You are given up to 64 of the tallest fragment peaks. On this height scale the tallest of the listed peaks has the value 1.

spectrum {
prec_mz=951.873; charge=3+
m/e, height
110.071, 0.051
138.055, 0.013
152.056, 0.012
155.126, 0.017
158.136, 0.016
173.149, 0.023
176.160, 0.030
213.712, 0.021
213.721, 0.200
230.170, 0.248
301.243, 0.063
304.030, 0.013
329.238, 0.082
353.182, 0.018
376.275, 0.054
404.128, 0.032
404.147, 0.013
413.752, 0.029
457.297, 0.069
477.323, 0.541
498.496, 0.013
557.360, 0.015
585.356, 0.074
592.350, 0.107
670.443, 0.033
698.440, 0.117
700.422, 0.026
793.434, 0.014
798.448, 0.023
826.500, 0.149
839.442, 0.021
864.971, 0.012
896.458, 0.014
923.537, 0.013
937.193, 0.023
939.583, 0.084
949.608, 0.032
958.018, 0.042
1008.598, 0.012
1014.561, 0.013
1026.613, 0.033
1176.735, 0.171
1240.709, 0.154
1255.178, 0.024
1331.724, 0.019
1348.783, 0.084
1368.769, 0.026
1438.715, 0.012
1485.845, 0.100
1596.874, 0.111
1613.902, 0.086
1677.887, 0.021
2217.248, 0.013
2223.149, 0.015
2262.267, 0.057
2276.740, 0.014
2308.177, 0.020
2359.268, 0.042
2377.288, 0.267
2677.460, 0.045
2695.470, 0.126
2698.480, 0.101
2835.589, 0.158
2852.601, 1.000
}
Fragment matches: 477.323 [y2], 2377.288 [b17], 230.170 [cleaved tag], 1176.735 [y6], 1240.709 [b9], 826.500 [b5], 698.440 [b4], 1596.874 [y10-NH3], 592.350 [y3], 1485.845 [y9], 1613.902 [y10], 1348.783 [y8], 939.583 [b6], 329.238 [b1], 585.356 [b3], 457.297 [b2], 301.243 [a1], 2262.267 [b16], 376.275 [y1], 110.071 [Imm-H], 2359.268 [b17-H2O], 958.018 [y13++], 670.443 [a4], 1026.613 [b7], 949.608 [y4], 700.422 [DNLK[TMT6plex] internal], 1368.769 [b10], 798.448 [y10-H2O++], 1677.887 [b13], 839.442 [b13++], 557.360 [a3], 896.458 [b14++], 1014.561 [y14++], 1008.598 [b7-H2O], 864.971 [y11++]
Plausible peptides:
  [TMT6plex]-VQQLQISVDQHGDNLK[TMT6plex]N[Deamidated]TK[TMT6plex] [confident, 99%]
Intensity explained: 60%
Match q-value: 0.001
Taxon: Homo sapiens
Observed mass: 2852.597 Da

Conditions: The specimen is from Homo sapiens. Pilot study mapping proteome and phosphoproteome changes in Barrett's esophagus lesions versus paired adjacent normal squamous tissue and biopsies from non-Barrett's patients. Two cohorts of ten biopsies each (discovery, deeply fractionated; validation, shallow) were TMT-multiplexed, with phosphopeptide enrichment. Experimental condition: material: esophageal biopsy; multiplexed: Barrett's esophagus, paired adjacent normal and non-Barrett's control biopsies. Protease used: trypsin. The instrument was Q Exactive HF-X. Fragment peaks have been charge-reduced to 1+ wherever their charge could be determined.